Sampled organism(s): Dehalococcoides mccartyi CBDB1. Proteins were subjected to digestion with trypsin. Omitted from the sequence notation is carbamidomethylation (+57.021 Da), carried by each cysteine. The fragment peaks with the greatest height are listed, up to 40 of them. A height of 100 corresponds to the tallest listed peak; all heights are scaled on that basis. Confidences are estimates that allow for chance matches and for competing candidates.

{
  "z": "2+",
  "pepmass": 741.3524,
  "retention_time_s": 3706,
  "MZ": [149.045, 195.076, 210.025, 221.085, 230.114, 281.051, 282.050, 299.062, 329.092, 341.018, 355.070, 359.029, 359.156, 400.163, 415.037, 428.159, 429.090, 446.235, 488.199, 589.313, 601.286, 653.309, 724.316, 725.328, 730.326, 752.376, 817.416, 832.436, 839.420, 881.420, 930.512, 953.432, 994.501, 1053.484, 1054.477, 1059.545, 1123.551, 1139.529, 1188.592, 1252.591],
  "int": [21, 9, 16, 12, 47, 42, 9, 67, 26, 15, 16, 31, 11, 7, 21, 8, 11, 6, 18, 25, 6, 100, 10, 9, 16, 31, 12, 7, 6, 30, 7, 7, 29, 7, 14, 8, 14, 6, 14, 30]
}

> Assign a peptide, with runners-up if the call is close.
1. TQEELEVPSFM[Oxidation]R (0.99)

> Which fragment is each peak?
ion	m/z
b2	230.114
b3	359.156
b4	488.199
y5-CH4SO	589.313
b5	601.286
y5	653.309
b6	730.326
y6	752.376
y7-CH4SO	817.416
y7	881.420
y8	994.501
y9-CH4SO	1059.545
y9	1123.551
y10-CH4SO	1188.592
y10	1252.591

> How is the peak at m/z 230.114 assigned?
Assignment for m/z 230.114: b2, i.e. the first 2 residues (TQ), charge 1+.

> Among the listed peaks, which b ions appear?
b2, b3, b4, b5 and b6.

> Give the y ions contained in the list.
y5, y6, y7, y8, y9 and y10.